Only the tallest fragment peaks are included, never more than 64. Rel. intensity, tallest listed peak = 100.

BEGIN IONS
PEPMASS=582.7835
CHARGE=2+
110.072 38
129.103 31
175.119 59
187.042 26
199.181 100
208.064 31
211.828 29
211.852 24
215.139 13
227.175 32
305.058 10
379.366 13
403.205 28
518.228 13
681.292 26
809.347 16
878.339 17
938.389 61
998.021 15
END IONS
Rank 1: ILEQYDNNR
Confidence: 99%
Molecular formula: C49H77N15O18; Calculated mass: 1163.5571 Da; Error: -4.0 ppm; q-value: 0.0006; Protein: Citrate synthase 2 (citZ, P39120); Taxon: Bacillus subtilis; Measured neutral mass: 1163.552 Da; Stretches of unproven order: none
Marked peaks: y1 at 175.119 | y3 at 403.205 | y4 at 518.228 | y5 at 681.292 | y6 at 809.347 | y7 at 938.389 | b2 at 227.175 | a2 at 199.181

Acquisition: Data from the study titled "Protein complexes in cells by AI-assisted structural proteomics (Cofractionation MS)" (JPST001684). The sample material stems from Bacillus subtilis subsp. subtilis str. 168. Conditions of this sample: strain: 168. The sample was digested using trypsin. MS used: Q Exactive.